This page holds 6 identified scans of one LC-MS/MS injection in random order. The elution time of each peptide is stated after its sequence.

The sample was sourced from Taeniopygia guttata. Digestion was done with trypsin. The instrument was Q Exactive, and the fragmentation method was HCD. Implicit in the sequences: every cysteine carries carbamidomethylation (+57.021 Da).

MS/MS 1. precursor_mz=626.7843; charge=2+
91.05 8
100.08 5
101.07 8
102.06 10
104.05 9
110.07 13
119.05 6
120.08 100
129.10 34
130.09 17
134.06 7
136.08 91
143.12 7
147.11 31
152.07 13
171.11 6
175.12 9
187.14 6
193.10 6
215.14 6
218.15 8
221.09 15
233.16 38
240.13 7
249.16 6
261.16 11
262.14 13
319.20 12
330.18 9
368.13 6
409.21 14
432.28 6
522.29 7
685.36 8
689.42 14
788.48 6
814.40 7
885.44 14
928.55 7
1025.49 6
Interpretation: YGM[+15.9949]AEYLFDK
Confidence: confident, 99%
Peak annotations: imm E = 102.06, imm M = 104.05, imm F = 120.08, y(1)-H2O = 129.10, y(1)-NH3 = 130.09, imm Y = 136.08, y(1) = 147.11, a(2) = 193.10, b(2) = 221.09, internal LF-CO = 233.16, internal LF = 261.16, y(2) = 262.14, b(3) = 368.13, y(3) = 409.21, y(4) = 522.29, y(5) = 685.36, y(6) = 814.40, y(7) = 885.44, y(9)-CH4SO = 1025.49
Eluted at 127.0 min

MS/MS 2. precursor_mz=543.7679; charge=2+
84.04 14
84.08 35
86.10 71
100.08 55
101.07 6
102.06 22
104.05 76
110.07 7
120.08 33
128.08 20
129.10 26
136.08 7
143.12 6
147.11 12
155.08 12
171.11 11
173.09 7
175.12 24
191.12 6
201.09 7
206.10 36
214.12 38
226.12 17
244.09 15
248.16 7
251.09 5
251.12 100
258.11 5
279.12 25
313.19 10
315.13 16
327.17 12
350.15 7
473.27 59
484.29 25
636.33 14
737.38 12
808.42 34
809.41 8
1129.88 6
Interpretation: MFATYPQTK
Confidence: confident, 99%
Peak annotations: imm Q-NH3 = 84.04, imm K-NH3 = 84.08, imm Q = 101.07, imm M = 104.05, imm F = 120.08, y(1)-H2O = 129.10, imm Y = 136.08, y(1) = 147.11, internal AT-H2O = 155.08, internal AT = 173.09, internal PQ = 226.12, y(2) = 248.16, a(2) = 251.12, b(2) = 279.12, internal PQT = 327.17, b(3) = 350.15, y(4) = 473.27, y(5) = 636.33, y(6) = 737.38, y(7) = 808.42
Eluted at 55.7 min

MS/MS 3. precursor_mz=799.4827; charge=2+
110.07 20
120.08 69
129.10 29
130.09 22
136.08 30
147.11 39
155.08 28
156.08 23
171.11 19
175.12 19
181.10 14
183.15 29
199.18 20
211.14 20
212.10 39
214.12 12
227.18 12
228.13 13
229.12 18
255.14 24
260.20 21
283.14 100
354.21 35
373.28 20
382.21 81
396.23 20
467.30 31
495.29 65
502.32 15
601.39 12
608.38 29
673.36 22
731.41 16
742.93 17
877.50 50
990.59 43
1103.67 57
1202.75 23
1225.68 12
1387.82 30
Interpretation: IPGGAVLIFEVELLK
Confidence: confident, 99%
Peak annotations: imm F = 120.08, y(1)-H2O = 129.10, y(1)-NH3 = 130.09, y(1) = 147.11, internal PG = 155.08, internal AV = 171.11, a(2) = 183.15, internal LI-CO = 199.18, b(2) = 211.14, internal PGG = 212.10, internal LI = 227.18, internal GAV = 228.13, internal EV = 229.12, y(2) = 260.20, internal PGGA = 283.14, y(3) = 373.28, internal PGGAV = 382.21, b(5) = 396.23, a(6) = 467.30, b(6) = 495.29, y(4) = 502.32, y(5) = 601.39, b(7) = 608.38, y(7) = 877.50, y(8) = 990.59, y(9) = 1103.67, y(10) = 1202.75, b(12) = 1225.68, y(13) = 1387.82
Eluted at 214.0 min

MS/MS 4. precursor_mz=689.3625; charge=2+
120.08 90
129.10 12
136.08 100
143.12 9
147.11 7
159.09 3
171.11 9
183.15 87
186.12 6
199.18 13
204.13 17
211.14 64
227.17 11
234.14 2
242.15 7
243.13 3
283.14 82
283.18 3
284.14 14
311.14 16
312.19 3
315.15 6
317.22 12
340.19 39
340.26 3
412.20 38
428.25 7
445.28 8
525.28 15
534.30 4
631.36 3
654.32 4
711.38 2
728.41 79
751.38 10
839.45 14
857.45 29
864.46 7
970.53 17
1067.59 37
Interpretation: FYPLEPWQIGK
Confidence: confident, 99%
Peak annotations: imm F = 120.08, y(1)-H2O = 129.10, imm Y = 136.08, internal IG-CO = 143.12, y(1) = 147.11, imm W = 159.09, internal IG = 171.11, internal PL-CO = 183.15, y(2)-H2O = 186.12, y(2) = 204.13, internal PL = 211.14, internal QI = 242.15, internal LE = 243.13, a(2) = 283.14, internal PW = 284.14, b(2) = 311.14, internal WQ = 315.15, y(3) = 317.22, internal PLE = 340.19, internal PWQ = 412.20, y(4)-NH3 = 428.25, y(4) = 445.28, internal PWQI = 525.28, y(9)++ = 534.30, y(5) = 631.36, y(6)-NH3 = 711.38, y(6) = 728.41, internal PLEPWQ = 751.38, y(7)-H2O = 839.45, y(7) = 857.45, y(8) = 970.53, y(9) = 1067.59
Eluted at 166.4 min

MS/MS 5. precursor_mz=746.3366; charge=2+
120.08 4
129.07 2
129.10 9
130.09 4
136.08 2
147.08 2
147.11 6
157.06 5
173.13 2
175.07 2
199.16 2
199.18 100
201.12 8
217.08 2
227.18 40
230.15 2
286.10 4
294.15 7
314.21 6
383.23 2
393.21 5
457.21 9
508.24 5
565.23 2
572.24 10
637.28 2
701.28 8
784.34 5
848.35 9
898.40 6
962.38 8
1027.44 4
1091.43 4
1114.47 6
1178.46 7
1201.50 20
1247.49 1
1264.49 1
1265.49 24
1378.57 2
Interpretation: LLSSENFEDYM[+15.9949]K
Confidence: confident, 99%
Peak annotations: imm F = 120.08, y(1)-H2O = 129.10, y(1)-NH3 = 130.09, imm Y = 136.08, internal SS-CO = 147.08, y(1) = 147.11, internal SS-H2O = 157.06, internal LS-CO = 173.13, internal SS = 175.07, a(2) = 199.18, internal LS = 201.12, internal SE = 217.08, b(2) = 227.18, y(2)-CH4SO = 230.15, y(2) = 294.15, b(3) = 314.21, b(4)-H2O = 383.23, y(3)-CH4SO = 393.21, y(3) = 457.21, y(4)-CH4SO = 508.24, y(4) = 572.24, y(5)-CH4SO = 637.28, y(5) = 701.28, y(6)-CH4SO = 784.34, y(6) = 848.35, y(7)-CH4SO = 898.40, y(7) = 962.38, y(8)-CH4SO = 1027.44, y(8) = 1091.43, y(9)-CH4SO = 1114.47, y(9) = 1178.46, y(10)-CH4SO = 1201.50, y(10)-H2O = 1247.49, y(10) = 1265.49, y(11) = 1378.57
Eluted at 126.9 min

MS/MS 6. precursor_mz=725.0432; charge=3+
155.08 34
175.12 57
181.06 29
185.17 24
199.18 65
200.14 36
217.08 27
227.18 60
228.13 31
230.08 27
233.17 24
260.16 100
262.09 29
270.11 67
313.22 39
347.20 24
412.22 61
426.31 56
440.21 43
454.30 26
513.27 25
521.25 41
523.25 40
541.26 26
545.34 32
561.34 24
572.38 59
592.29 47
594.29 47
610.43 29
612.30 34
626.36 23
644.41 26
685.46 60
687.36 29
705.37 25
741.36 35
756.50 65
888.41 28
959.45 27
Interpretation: GPDGLTAFEATDNQAIKALLQ
Confidence: confident, 99%
Peak annotations: b(2) = 155.08, internal LL-CO = 199.18, internal KA = 200.14, internal TD = 217.08, internal LL = 227.18, internal DN = 230.08, y(2) = 260.16, b(3) = 270.11, internal AIK = 313.22, a(5) = 412.22, b(5) = 440.21, a(6) = 513.27, b(6)-H2O = 523.25, b(6) = 541.26, y(5) = 572.38, b(7)-H2O = 594.29, b(7) = 612.30, y(6) = 685.46, b(8)-H2O = 741.36, y(7) = 756.50, b(9) = 888.41, b(10) = 959.45
Eluted at 193.1 min